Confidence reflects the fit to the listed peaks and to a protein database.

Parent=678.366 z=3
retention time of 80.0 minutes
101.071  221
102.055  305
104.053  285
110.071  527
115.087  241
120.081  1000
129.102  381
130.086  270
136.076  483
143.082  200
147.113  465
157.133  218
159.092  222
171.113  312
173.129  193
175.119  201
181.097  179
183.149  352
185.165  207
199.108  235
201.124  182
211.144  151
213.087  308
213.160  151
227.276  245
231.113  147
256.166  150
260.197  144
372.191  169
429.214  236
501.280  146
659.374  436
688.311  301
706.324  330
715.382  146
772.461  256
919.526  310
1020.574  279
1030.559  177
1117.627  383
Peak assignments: 147.113 (y(1) +K), 260.197 (y(2) +I), 659.374 (y(6)), 772.461 (y(7) +I), 919.526 (y(8) +F), 1020.574 (y(9) +T), 1117.627 (y(10) +P), 706.324 (b(6)), 129.102 (y(1)-18), 130.086 (y(1)-17), 372.191 (b(3)-17), 429.214 (b(4)-17), 688.311 (b(6)-18), 101.071 (a(1)), 171.113 (int LG), 181.097 (int PT-18), 183.149 (int PL-28), 185.165 (int VI-28), 199.108 (int PT), 211.144 (int PL), 213.160 (int VI), 102.055 (imm E), 104.053 (imm M), 120.081 (imm F)
Proposed peptides:
* QFLGMEPLPTFIANDVIK (prob. 90%)
Mods: none
Calculated mass: 2032.0703 Da
Explained intensity: 66%
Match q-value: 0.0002
Neutral mass: 2032.076 Da
Order not shown by the fragments: Q1-E6, P7-L8, A13-V16

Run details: The digesting enzyme was trypsin. Fragmentation mode: HCD.